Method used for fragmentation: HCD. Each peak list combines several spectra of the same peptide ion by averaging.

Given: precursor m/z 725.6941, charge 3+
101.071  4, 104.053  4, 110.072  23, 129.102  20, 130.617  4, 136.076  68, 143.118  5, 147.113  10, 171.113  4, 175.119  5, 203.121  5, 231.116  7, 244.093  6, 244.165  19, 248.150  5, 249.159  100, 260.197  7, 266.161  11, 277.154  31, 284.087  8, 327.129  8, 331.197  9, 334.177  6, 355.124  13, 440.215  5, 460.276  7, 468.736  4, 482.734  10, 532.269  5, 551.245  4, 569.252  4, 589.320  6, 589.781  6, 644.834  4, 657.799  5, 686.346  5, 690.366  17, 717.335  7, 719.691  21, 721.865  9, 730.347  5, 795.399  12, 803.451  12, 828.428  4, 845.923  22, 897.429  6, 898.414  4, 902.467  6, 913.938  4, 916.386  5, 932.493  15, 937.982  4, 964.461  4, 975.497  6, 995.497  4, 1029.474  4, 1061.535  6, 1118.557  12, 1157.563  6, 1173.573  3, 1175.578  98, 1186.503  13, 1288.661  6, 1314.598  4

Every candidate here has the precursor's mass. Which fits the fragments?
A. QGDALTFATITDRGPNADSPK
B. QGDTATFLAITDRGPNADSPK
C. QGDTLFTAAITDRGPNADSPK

A (QGDALTFATITDRGPNADSPK).

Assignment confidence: 0.99
Marked peaks: a1 = 101.071, y1-H2O = 129.102, y1 = 147.113, int GDA = 244.093, y2 = 244.165, b3-NH3 = 284.087, y3 = 331.197, b4-NH3 = 355.124, b6-NH3 = 569.252, y13++ = 686.346, prec-H2O+++ = 719.691, y14++ = 721.865, y15++ = 795.399, y16++ = 845.923, y17++ = 902.467, b18-H2O++ = 913.938, y18++ = 937.982, y19++ = 995.497, y11 = 1157.563